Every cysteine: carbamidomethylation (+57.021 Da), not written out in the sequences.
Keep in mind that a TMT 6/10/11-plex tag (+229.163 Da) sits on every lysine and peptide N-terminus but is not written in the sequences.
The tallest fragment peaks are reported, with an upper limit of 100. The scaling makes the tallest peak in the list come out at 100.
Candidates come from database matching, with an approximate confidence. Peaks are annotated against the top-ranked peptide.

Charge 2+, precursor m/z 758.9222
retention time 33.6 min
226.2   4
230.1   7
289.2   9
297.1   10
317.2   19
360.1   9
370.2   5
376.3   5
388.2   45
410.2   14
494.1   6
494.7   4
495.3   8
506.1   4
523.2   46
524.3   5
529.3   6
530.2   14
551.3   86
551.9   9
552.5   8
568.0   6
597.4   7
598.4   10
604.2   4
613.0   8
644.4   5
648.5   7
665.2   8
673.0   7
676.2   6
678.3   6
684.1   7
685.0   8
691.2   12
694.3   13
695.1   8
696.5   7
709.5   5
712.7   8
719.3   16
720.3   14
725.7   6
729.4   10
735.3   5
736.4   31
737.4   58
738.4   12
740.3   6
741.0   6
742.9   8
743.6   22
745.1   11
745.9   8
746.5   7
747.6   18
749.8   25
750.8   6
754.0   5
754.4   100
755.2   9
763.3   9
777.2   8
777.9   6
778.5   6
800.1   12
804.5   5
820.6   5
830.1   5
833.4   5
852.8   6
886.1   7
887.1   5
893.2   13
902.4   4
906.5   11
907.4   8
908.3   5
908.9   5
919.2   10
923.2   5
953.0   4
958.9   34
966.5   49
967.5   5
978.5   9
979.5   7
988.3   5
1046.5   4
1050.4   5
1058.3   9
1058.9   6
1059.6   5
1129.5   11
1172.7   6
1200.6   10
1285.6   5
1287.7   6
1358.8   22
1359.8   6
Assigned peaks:
a1+: 289.2
b1+: 317.2
a2+: 360.1
b2-H2O+: 370.2
b2+: 388.2
a3+: 523.2
y5+: 529.3
b3+: 551.3
b4+: 648.5
a5+: 735.3
y7-NH3+: 737.4
y7-NH3+ iso1: 738.4
precursor-H2O++: 749.8
y7+: 754.4
y7+ iso1: 755.2
b5+: 763.3
y9+: 966.5
y9+ iso1: 967.5
y10+: 1129.5
b9+: 1172.7
y11+: 1200.6
b10+: 1285.6
Candidate: SAYPDPQALIGR 99%
Mods: only the fixed ones; Mass error: +3.3 ppm; Matched intensity: 45%; Protein match: Methionine--tRNA ligase (metG, Q8X7E7); Observed mass: 1515.830 Da; Residues whose order the peaks leave open: P6-Q7, A8-L9, G11-R12

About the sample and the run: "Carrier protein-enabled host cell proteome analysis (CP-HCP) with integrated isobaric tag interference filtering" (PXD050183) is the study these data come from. Sampled organism(s): Escherichia coli. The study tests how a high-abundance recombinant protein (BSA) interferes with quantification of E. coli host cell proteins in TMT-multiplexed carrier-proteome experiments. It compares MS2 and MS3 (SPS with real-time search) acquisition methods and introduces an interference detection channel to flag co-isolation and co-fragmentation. Sample details: strain: DH5-alpha; material: cell lysate digest; medium: LB broth. The protease here was trypsin. MS/MS on Orbitrap Fusion, fragmentation by CID. Fragment tolerance: 0.5 m/z.